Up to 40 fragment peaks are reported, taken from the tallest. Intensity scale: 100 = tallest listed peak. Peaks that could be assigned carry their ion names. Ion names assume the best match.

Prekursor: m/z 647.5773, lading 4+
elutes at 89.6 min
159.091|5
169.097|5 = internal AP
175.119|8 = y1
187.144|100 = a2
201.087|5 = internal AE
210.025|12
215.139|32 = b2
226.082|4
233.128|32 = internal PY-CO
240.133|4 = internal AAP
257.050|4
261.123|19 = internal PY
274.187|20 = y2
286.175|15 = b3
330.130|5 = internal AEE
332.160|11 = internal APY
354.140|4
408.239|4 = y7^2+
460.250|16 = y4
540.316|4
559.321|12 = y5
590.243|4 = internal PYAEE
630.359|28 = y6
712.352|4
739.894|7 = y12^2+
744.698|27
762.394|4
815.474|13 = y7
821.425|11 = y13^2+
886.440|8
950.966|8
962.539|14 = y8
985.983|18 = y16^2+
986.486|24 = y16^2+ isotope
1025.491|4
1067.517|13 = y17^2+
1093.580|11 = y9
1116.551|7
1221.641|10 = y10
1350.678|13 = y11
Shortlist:
1. TLAAPYAEEYKEQMFK(+57.02)AVGEVR, leaning, 75%
Precursor neutral mass: 2586.280 Da

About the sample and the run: The sample material stems from Salmo salar. Recorded for this sample: material: blood plasma. The enzyme used for digestion was trypsin. Acquisition instrument: Q Exactive.